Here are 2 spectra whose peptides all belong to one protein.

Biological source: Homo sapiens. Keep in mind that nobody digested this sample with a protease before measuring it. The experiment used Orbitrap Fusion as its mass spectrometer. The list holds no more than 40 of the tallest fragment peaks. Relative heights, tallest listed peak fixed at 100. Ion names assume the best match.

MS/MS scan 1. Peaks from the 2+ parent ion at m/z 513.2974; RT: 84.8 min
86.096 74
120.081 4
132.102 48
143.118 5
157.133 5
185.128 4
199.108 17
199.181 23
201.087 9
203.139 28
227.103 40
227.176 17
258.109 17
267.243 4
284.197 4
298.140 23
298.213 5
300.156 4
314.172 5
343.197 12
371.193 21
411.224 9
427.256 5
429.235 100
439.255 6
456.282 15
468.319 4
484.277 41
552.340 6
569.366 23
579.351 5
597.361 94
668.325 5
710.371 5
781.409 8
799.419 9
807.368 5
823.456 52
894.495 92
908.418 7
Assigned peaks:
132.10 y1 +L
203.14 y2 +A
429.24 y4 +PE
799.42 y8
227.18 b2 +II
298.21 b3 +A
427.26 b4 +E
484.28 b5 +G
597.36 b6 +I
823.46 b8 +PE
894.50 b9 +A
185.13 y2-H2O
314.17 y3-H2O
411.22 y4-H2O
710.37 y7-H2O
781.41 y8-H2O
579.35 b6-H2O
199.18 a2
456.28 a5
569.37 a6
199.11 int(PE-CO)
201.09 int(AE)
227.10 int(PE)
258.11 int(AEG)
298.14 int(PEA)
300.16 int(EGI)
371.19 int(IAEG)
86.10 immonium L/I
Sequence: IIAEGIPEAL
Confidence in the match: 0.99
Other candidates: none

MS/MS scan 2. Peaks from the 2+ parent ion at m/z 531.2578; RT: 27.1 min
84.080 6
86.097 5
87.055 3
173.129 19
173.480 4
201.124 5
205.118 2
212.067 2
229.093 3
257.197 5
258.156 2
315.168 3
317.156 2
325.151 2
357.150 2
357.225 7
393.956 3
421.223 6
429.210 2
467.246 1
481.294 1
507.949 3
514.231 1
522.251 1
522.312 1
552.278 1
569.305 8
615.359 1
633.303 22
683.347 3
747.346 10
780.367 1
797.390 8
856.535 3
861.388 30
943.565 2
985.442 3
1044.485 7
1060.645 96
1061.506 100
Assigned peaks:
421.22 y3 +M[Oxidation]RV
633.30 y5 +PD
317.16 y5(2+)
747.35 y6 +N
861.39 y7 +N
201.12 b2 +SI
315.17 b3 +N
429.21 b4 +N
357.23 y3-CH4SO
569.31 y5-CH4SO
683.35 y6-CH4SO
797.39 y7-CH4SO
173.13 a2
522.25 prec-H2O(2+)
1061.51 prec
86.10 immonium L/I
87.06 immonium N
Sequence: SINNPDM[Oxidation]RV
Confidence in the match: 0.98
Other candidates: none

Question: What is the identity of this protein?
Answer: ATP-citrate synthase (ACLY, P53396).

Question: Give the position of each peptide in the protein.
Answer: IIAEGIPEAL (596-605), SINNPDMRV (979-987).

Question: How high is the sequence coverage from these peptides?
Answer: 2%, that is 19 of 1101 residues.